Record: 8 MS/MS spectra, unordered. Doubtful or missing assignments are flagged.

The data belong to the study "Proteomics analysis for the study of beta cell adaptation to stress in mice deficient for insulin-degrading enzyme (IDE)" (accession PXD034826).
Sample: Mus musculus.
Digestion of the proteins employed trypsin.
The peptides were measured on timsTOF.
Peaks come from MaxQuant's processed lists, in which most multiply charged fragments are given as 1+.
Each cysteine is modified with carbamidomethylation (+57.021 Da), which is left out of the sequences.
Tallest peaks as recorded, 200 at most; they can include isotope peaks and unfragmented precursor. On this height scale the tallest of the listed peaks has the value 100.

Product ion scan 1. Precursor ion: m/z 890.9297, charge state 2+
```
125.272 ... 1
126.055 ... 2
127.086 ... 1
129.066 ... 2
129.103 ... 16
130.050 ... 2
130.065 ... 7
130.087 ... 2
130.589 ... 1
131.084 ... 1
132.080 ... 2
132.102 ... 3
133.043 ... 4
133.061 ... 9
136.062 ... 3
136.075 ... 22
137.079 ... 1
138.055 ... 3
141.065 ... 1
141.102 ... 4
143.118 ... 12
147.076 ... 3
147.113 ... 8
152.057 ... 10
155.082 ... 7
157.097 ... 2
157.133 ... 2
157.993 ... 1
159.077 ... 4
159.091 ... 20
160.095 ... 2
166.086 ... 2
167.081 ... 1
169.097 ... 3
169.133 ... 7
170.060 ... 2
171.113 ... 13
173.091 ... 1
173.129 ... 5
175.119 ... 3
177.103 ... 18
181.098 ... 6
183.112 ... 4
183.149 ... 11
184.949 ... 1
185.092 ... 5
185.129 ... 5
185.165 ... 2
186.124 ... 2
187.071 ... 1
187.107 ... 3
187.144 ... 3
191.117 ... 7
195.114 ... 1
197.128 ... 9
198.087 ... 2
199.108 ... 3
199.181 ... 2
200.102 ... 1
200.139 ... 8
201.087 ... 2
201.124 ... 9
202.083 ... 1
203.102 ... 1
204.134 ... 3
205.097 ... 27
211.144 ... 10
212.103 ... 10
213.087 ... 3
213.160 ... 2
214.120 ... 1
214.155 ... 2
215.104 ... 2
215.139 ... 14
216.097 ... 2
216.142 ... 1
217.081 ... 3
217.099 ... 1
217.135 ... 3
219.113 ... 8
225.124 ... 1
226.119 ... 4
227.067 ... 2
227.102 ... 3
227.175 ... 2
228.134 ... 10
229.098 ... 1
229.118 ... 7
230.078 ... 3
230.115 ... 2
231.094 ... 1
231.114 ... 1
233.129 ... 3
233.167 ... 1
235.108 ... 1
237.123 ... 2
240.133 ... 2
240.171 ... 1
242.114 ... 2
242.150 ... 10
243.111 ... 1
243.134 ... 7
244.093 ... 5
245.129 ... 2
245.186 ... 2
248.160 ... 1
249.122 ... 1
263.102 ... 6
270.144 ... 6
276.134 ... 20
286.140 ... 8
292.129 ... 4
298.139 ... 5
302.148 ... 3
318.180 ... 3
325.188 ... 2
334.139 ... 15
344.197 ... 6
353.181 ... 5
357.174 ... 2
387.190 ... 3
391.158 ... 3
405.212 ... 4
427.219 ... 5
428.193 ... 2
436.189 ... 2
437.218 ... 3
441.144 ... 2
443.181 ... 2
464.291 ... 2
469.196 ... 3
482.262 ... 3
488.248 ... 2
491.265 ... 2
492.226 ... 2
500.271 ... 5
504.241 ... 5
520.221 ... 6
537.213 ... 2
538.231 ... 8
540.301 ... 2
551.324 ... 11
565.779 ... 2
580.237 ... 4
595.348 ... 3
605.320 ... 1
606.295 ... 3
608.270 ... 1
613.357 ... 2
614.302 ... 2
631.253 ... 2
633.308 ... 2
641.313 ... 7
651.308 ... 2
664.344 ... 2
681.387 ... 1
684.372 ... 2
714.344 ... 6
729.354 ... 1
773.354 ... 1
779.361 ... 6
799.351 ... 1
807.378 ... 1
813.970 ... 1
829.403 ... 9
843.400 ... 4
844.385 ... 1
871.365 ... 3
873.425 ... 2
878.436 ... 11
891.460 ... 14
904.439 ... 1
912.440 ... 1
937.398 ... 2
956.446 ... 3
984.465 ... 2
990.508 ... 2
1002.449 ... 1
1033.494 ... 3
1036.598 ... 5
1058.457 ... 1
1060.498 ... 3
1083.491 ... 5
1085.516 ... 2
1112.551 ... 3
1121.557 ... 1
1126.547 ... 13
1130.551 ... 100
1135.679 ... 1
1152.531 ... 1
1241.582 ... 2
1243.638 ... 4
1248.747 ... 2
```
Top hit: GFAFDIPGFYDSGFLK [confident]
Explained peaks: y1-H2O = 129.10 | y1-NH3 = 130.09 | immonium Y = 136.08 | immonium Y isotope = 137.08 | y1 = 147.11 | a2 = 177.10 | b2 = 205.10 | b3 = 276.13 | int. SGF = 292.13 | int. PGF = 302.15 | int. GFL = 318.18 | int. AFD = 334.14 | int. SGFL = 405.21 | y4 = 464.29 | b5-H2O = 520.22 | b5 = 538.23 | y5 = 551.32 | y10++ = 565.78 | int. PGFYD = 580.24 | b6-H2O = 633.31 | b6 = 651.31 | y7 = 829.40 | y9 = 1033.49 | y10-H2O = 1112.55 | y10 = 1130.55 | y11 = 1243.64

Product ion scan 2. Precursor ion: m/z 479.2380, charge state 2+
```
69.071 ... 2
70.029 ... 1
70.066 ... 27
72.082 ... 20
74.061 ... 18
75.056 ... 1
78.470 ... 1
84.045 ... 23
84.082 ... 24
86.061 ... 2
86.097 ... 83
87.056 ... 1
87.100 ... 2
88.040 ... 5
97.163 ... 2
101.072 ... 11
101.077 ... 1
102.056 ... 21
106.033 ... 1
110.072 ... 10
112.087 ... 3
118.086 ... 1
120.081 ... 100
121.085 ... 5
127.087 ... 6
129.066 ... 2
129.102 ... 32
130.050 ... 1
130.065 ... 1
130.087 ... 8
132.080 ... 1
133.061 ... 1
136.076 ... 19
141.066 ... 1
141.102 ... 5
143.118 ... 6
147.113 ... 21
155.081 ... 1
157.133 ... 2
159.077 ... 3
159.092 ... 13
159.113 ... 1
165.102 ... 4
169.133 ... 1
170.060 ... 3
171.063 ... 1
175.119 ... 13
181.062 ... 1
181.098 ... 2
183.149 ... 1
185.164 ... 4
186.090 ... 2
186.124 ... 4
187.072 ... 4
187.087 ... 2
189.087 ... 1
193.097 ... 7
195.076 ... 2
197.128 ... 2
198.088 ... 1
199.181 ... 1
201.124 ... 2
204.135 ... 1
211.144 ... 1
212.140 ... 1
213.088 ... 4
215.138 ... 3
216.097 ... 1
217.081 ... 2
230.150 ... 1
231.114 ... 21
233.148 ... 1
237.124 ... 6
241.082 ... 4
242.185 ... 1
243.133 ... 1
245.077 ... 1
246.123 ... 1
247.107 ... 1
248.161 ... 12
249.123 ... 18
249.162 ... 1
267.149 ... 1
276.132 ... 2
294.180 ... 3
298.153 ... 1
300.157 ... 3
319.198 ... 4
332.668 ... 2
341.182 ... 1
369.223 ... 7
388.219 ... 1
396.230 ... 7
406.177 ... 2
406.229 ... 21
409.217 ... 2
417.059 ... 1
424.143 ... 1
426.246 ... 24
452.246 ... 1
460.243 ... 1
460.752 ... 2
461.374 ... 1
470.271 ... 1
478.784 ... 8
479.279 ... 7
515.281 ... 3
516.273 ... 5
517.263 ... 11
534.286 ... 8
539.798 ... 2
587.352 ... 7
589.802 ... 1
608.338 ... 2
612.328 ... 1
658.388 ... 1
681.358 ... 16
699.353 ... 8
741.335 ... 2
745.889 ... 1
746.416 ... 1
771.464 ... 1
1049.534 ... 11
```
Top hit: EFFQSATK [confident]
Explained peaks: immonium T = 74.06 | immonium E-H2O = 84.05 | immonium K-NH3 = 84.08 | immonium Q = 101.07 | a1 = 102.06 | immonium F = 120.08 | immonium F isotope = 121.09 | y1-H2O = 129.10 | y1-NH3 = 130.09 | y1 = 147.11 | y2-H2O = 230.15 | y2 = 248.16 | a2 = 249.12 | y2 isotope = 249.16 | y3 = 319.20 | y6-NH3++ = 332.67 | y6++ = 341.18 | y4-H2O = 388.22 | b3-H2O = 406.18 | y4 = 406.23 | y5-H2O = 516.27 | y5-NH3 = 517.26 | y5 = 534.29 | y6 = 681.36

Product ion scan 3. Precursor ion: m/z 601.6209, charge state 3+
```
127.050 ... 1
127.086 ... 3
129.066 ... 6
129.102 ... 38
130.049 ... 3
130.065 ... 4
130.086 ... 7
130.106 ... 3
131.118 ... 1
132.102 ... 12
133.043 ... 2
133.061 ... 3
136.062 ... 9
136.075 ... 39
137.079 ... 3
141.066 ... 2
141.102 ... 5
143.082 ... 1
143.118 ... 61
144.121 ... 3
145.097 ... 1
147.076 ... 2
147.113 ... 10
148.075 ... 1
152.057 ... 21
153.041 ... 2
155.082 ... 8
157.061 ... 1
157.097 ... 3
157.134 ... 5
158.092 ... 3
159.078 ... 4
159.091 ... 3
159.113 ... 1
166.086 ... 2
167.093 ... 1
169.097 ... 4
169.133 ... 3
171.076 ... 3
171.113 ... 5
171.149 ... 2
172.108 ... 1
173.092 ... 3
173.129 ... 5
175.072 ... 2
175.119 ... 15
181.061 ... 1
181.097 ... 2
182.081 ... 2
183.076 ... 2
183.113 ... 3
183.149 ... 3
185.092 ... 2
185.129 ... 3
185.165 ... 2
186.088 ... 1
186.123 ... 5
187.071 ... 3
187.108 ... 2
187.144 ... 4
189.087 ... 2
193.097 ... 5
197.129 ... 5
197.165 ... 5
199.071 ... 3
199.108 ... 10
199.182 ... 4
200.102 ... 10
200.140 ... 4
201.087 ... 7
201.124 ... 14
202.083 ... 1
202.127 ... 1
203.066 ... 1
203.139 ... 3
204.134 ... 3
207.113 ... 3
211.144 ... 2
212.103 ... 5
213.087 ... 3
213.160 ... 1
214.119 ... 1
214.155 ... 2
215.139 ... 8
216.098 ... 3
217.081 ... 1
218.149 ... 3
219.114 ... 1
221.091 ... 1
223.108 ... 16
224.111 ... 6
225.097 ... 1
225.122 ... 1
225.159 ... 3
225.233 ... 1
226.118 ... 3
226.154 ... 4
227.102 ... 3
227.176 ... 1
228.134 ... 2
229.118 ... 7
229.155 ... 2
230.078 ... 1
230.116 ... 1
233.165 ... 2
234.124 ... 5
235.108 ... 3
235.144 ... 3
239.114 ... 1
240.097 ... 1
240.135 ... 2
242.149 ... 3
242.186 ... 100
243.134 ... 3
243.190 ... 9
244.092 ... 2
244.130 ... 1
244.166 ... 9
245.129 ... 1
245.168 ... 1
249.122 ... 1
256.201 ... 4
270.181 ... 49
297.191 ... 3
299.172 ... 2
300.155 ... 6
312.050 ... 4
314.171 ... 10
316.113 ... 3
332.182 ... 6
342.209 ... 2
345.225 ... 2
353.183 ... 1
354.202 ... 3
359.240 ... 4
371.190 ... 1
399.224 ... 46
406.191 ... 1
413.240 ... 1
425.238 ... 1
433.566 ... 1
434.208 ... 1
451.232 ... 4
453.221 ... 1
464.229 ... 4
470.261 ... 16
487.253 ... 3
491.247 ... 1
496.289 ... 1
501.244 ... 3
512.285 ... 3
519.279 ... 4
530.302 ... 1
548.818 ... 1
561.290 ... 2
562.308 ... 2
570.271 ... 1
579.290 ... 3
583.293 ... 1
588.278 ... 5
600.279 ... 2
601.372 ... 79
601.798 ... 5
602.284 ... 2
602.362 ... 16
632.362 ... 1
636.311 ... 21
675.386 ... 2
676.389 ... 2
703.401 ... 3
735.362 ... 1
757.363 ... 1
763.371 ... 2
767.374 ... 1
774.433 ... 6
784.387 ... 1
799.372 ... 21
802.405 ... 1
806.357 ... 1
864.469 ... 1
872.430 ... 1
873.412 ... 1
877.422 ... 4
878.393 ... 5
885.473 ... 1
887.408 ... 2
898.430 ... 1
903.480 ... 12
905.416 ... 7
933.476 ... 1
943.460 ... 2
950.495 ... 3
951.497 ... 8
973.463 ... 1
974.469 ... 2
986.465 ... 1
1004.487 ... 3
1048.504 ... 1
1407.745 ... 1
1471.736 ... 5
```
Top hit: VTYHSPGYVYGQFER [confident]
Explained peaks: immonium Y = 136.08 | immonium Y isotope = 137.08 | y1-NH3 = 158.09 | a2 = 173.13 | y1 = 175.12 | b2-H2O = 183.11 | b2 = 201.12 | b2 isotope = 202.13 | y3++ = 226.12 | y3-NH3 = 434.21 | y3 = 451.23 | b4 = 501.24 | b5-H2O = 570.27 | y4 = 579.29 | b5 = 588.28 | y5 = 636.31 | y6 = 799.37 | b14-NH3++ = 806.36 | a8 = 877.42 | b8-H2O = 887.41 | b8 = 905.42 | b9-H2O = 986.47 | b9 = 1004.49

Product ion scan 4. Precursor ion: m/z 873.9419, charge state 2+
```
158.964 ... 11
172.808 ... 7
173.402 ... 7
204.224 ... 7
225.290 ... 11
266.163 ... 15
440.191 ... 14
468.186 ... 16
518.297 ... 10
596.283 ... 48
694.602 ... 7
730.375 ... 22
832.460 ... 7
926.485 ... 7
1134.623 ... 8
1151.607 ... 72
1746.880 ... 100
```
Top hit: DSQHKPQPVPDKENK [probable]
Explained peaks: int. HK = 266.16 | a4 = 440.19 | b4 = 468.19 | y4 = 518.30 | b5 = 596.28 | y6 = 730.38 | y8 = 926.49 | y10 = 1151.61 | prec = 1746.88

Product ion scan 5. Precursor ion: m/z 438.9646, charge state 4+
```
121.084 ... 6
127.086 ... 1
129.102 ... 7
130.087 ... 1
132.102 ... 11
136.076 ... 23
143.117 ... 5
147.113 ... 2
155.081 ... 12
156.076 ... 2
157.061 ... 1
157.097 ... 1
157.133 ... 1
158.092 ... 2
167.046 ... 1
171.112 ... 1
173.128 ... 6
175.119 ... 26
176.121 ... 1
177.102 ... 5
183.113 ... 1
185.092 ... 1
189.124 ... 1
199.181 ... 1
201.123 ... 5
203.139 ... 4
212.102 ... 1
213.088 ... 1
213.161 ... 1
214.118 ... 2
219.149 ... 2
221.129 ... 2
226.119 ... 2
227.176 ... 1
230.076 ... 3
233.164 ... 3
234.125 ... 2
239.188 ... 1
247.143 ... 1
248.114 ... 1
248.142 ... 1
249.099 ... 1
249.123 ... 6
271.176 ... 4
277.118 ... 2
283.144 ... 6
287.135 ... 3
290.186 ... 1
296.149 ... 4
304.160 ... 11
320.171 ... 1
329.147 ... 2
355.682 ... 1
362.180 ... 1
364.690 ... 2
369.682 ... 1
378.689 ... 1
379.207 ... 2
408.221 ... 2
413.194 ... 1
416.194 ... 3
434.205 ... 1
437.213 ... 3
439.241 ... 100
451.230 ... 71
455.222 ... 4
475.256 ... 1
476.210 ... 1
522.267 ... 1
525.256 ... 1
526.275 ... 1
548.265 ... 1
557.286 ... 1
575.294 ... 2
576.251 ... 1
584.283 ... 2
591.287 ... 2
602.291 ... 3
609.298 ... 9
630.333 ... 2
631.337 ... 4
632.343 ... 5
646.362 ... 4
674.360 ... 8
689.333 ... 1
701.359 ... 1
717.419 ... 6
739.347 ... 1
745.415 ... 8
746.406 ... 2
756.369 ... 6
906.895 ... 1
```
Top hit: KLWDDEGVKACFER [probable]
Explained peaks: y1-NH3 = 158.09 | y1 = 175.12 | y1 isotope = 176.12 | y3++ = 226.12 | y2-NH3 = 287.14 | y2 = 304.16 | y3-NH3 = 434.21 | y3 = 451.23 | y9++ = 548.27

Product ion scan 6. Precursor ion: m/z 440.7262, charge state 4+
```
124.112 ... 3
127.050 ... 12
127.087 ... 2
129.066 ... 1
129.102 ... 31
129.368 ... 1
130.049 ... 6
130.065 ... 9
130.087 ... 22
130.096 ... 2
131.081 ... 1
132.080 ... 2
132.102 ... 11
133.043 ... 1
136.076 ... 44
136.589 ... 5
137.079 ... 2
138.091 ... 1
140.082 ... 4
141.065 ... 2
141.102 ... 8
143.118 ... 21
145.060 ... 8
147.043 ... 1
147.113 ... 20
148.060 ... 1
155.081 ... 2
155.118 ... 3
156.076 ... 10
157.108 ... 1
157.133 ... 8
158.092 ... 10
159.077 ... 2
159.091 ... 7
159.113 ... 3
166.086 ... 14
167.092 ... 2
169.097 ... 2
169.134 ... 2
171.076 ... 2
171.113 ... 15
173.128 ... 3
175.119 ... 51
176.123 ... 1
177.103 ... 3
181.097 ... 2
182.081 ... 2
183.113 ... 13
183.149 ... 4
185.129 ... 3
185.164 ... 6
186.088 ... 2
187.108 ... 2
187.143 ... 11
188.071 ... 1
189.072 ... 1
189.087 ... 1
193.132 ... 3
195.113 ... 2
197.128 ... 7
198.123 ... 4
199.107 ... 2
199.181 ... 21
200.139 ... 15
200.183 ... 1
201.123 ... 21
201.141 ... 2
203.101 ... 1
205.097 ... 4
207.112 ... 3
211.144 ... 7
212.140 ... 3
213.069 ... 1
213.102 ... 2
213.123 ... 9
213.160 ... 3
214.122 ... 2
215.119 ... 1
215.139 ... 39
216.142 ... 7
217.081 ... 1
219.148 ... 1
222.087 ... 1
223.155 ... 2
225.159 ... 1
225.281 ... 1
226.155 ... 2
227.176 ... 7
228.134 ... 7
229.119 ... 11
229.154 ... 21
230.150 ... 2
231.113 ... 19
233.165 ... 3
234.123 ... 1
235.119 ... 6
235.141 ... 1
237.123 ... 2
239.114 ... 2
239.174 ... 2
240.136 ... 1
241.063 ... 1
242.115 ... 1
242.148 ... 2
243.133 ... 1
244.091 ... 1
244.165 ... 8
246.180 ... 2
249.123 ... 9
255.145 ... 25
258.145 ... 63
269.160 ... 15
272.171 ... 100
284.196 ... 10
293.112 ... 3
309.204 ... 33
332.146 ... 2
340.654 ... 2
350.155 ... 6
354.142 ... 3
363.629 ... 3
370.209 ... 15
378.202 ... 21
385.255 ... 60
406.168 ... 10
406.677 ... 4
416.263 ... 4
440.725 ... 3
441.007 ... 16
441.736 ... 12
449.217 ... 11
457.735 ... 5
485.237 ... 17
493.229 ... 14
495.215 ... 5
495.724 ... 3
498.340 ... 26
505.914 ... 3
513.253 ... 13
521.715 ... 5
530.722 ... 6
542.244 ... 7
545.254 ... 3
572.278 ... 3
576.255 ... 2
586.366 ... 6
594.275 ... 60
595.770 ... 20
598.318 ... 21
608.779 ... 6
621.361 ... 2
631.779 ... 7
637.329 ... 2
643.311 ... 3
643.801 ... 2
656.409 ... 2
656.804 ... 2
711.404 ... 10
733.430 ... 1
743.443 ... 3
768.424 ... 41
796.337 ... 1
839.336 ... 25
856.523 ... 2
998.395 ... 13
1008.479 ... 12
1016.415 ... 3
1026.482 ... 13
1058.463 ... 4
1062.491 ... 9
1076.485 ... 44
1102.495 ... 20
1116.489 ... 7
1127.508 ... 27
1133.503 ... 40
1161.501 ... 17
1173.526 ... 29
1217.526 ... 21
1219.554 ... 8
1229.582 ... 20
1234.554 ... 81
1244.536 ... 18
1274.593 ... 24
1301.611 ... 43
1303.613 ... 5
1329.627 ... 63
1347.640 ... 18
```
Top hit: IQNACDPNTTFILPR [probable]
Explained peaks: immonium C(cam) = 133.04 | y2++ = 136.59 | y1-H2O = 157.11 | y1-NH3 = 158.09 | y1 = 175.12 | y1 isotope = 176.12 | y3++ = 193.13 | b2 = 242.15 | y2-NH3 = 255.15 | y2 = 272.17 | y3 = 385.26 | prec++++ = 440.73 | y4 = 498.34 | b11-H2O = 1244.54

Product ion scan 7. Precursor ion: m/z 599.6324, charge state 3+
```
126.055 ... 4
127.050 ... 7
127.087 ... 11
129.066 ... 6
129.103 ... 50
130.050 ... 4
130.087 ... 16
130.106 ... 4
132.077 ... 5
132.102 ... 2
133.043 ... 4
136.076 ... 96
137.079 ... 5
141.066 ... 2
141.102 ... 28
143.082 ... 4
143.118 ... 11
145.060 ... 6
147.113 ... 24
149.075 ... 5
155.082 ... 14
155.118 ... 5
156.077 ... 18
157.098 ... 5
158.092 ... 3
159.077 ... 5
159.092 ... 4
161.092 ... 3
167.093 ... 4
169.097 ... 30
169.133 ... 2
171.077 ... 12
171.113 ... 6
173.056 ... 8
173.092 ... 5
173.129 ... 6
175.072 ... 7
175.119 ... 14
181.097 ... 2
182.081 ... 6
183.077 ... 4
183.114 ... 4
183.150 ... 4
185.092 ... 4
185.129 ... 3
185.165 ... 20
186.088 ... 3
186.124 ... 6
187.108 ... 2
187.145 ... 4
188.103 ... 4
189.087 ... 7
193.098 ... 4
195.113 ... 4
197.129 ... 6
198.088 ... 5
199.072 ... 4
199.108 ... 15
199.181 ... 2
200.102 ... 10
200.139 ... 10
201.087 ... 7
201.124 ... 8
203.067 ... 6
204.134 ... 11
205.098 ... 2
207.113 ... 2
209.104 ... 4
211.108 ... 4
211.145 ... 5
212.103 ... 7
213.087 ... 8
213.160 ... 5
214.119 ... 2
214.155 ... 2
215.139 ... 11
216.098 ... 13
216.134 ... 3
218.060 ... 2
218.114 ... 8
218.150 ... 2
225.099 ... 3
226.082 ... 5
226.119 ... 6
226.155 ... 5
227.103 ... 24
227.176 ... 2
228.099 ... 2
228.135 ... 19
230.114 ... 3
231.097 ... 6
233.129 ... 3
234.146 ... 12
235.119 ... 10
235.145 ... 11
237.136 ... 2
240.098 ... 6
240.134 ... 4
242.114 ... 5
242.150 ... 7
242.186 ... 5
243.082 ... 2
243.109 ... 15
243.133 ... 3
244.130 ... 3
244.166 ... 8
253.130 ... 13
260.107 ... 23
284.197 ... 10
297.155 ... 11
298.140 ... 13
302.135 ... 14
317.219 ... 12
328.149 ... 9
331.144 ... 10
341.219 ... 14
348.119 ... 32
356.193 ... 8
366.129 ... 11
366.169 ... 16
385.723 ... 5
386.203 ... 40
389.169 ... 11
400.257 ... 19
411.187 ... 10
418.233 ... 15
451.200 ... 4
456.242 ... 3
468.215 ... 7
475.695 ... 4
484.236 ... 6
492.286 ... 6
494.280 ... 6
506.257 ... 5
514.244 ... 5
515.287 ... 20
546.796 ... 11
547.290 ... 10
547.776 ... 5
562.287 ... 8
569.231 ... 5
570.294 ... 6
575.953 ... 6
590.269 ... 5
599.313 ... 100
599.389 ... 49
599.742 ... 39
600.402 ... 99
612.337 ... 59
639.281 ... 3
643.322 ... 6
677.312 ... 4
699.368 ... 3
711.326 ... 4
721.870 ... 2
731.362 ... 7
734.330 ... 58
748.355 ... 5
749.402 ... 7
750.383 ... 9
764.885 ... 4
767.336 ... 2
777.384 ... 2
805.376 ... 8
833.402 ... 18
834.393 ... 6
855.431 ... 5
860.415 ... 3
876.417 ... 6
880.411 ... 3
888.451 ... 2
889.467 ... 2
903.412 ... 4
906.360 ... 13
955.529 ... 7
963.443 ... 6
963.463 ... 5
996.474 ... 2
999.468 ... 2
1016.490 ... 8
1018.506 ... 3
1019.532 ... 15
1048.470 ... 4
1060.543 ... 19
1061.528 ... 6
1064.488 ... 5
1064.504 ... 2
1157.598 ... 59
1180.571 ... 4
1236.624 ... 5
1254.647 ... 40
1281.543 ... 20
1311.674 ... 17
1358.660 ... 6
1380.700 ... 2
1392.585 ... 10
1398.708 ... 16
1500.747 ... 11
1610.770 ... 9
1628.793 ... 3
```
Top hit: APETSGPPPVDHPPPSSK [confident]
Explained peaks: y1-H2O = 129.10 | y1-NH3 = 130.09 | y1-H2O isotope = 130.11 | a2 = 141.10 | y1 = 147.11 | y3++ = 161.09 | b2 = 169.10 | y2-H2O = 216.13 | y2 = 234.15 | int. SGP = 242.11 | b3 = 298.14 | int. PET = 328.15 | y4 = 418.23 | b5-H2O = 468.22 | y5 = 515.29 | y11-H2O++ = 570.29 | y17+++ = 575.95 | y6 = 612.34 | int. PPPVDH = 643.32 | y7 = 749.40 | y15++ = 750.38 | b9 = 834.39 | y10 = 1060.54 | y11 = 1157.60 | y12-H2O = 1236.62 | y12 = 1254.65 | y13 = 1311.67 | y14-H2O = 1380.70 | y14 = 1398.71 | y16-H2O = 1610.77 | y16 = 1628.79

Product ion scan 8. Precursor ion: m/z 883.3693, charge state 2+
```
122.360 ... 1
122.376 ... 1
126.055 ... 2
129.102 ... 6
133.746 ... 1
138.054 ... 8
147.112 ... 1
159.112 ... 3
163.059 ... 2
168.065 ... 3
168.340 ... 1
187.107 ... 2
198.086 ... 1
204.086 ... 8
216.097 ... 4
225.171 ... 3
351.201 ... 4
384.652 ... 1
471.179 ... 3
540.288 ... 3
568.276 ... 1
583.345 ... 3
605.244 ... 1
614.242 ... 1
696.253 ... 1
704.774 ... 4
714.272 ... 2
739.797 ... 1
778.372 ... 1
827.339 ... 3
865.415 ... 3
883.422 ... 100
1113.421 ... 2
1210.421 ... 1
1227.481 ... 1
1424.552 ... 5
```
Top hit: unidentified